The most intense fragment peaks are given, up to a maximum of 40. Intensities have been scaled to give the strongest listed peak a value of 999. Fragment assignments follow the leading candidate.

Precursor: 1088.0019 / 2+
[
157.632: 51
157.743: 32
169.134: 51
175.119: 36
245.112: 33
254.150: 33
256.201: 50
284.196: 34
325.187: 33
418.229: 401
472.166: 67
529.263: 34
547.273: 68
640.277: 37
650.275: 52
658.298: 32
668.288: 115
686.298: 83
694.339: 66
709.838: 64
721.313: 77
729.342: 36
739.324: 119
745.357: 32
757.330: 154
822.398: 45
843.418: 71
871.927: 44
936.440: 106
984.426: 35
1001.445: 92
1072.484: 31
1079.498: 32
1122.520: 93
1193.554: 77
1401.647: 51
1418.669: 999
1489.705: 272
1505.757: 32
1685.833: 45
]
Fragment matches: 418.229 [y4], 547.273 [y5], 694.339 [y6], 822.398 [y7], 936.440 [y8], 1122.520 [y9], 1193.554 [y10], 1418.669 [y12], 709.838 [y12^2], 1489.705 [y13], 745.357 [y13^2], 1685.833 [y15], 843.418 [y15^2], 871.927 [y16^2], 686.298 [b7], 757.330 [b8], 529.263 [y5-18], 1401.647 [y12-17], 472.166 [b5-18], 668.288 [b7-18], 739.324 [b8-18], 729.342 [a8], 1079.498 [p-17^2], 254.150 [GPV internal], 325.187 [GPVA internal]
Best candidate: ESTDGPVAPQAWNQFEPSSK, 0.99
Mods: none | Monoisotopic mass: 2173.9916 Da | Mass error: -1.1 ppm | Intensity explained: 82% | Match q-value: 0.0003 | Observed mass: 2173.989 Da | Stretches of unproven order: E1-D4, P6-V7, P9-Q10, P17-K20

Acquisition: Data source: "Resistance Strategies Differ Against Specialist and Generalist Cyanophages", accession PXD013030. Conditions of this sample: organism: Synechococcus; treatment: cyanophage infection. Proteolytic enzyme: trypsin. MS instrument: Q Exactive | fragmentation: HCD.